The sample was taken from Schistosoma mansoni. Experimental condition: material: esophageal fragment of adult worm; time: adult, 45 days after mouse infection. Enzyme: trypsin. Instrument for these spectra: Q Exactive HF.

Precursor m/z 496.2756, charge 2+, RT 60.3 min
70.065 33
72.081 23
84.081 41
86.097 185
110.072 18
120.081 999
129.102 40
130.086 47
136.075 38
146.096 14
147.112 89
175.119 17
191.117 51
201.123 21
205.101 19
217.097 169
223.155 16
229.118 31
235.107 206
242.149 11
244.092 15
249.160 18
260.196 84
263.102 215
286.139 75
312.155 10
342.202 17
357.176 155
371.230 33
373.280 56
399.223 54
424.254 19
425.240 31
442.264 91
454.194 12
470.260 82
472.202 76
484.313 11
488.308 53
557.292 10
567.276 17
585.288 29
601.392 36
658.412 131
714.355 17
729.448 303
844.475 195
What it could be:
1. FDAGLDILK (prob. 0.99)
Precursor error: -2.0 ppm
Share of listed intensity explained: 78%
Bonds covered: 8 of 8
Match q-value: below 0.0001
Protein: Prohibitin (G4VS58)
Position in protein: 278-286
Ions assigned:
y1 +K 147.112
y2 +L 260.196
y3 +I 373.280
y4 +D 488.308
y5 +L 601.392
y6 +G 658.412
y7 +A 729.448
y8 +D 844.475
b2 +FD 263.102
y1-H2O 129.102
y1-NH3 130.086
a2 235.107
int(LD-CO) 201.123
int(LD) 229.118
int(AGL) 242.149
int(DAG) 244.092
int(GLD) 286.139
int(LDI) 342.202
int(DAGL) 357.176
int(GLDI) 399.223
imm. K-NH3 84.081
imm. L/I 86.097
imm. F 120.081